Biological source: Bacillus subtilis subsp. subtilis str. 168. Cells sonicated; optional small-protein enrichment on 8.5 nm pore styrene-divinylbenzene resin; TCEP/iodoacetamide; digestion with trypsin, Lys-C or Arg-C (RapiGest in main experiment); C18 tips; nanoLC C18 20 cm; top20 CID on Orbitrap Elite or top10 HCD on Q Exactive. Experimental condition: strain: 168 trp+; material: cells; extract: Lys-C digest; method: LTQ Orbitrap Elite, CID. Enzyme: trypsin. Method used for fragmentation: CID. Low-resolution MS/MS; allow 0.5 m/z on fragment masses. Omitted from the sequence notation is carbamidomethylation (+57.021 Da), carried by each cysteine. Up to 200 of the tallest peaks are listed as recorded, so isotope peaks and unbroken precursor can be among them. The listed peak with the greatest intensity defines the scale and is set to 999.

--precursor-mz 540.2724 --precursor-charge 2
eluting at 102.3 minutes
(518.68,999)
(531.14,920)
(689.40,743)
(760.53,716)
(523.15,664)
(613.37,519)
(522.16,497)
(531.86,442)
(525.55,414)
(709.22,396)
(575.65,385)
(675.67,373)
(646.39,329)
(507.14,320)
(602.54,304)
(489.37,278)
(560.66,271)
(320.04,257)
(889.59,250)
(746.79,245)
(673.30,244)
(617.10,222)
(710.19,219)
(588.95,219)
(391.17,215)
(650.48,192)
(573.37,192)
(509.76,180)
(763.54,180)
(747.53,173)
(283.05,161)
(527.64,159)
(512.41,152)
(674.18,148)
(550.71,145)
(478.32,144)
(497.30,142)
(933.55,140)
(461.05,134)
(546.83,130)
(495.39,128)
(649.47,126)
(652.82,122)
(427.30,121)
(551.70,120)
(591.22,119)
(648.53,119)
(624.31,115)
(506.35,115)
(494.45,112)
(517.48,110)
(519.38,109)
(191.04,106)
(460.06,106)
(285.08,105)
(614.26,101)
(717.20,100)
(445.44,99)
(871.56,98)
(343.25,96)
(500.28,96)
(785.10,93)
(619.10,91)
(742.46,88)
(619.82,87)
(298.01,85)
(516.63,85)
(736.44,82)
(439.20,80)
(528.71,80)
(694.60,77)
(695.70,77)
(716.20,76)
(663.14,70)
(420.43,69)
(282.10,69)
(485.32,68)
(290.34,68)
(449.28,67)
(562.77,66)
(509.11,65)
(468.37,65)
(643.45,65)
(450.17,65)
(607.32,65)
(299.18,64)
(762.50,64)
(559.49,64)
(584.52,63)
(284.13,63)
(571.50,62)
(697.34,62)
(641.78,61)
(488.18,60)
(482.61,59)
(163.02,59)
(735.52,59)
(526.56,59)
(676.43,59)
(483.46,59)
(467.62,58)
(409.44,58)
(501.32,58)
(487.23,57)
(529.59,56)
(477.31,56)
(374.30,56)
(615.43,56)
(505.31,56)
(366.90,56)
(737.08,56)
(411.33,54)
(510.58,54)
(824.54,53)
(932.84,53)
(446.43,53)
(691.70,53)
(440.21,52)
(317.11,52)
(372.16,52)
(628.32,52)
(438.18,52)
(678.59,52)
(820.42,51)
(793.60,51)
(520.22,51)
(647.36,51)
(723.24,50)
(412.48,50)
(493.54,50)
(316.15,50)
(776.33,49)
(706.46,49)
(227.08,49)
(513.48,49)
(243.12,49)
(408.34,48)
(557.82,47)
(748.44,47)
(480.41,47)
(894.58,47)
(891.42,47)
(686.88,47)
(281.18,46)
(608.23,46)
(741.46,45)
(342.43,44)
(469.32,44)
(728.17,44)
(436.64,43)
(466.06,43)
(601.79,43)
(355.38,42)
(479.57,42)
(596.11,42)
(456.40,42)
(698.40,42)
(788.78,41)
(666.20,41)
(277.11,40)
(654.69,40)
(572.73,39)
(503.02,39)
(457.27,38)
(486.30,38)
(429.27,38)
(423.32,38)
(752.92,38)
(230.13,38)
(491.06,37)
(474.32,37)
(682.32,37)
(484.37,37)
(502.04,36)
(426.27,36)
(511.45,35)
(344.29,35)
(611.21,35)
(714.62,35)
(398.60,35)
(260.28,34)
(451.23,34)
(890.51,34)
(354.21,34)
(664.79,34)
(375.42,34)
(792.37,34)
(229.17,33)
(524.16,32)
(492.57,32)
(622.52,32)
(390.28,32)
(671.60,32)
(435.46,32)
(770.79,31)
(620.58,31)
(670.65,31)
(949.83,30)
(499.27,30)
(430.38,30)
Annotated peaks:
260.28	y2 +LK
374.30	y3 +N
489.37	y4 +D
602.54	y5 +I
689.40	y6 +S
760.53	y7 +A
889.59	y8 +E
445.44	y8++
191.04	b1 +[+43.0058]-F
320.04	b2 +E
391.17	b3 +A
478.32	b4 +S
591.22	b5 +I
706.46	b6 +D
820.42	b7 +N
933.55	b8 +L
871.56	y8-H2O
573.37	b5-H2O
531.14	precursor-H2O++
890.51	y8 isotope
Sequence: [+43.0058]-FEASIDNLK
Certainty: 85%
PTMs: carbamylation on the N-terminus
Formula: C47H74N12O17
Theoretical neutral mass: 1078.5295 Da
Mass error: +0.7 ppm
Backbone bonds with an ion: 8 of 8
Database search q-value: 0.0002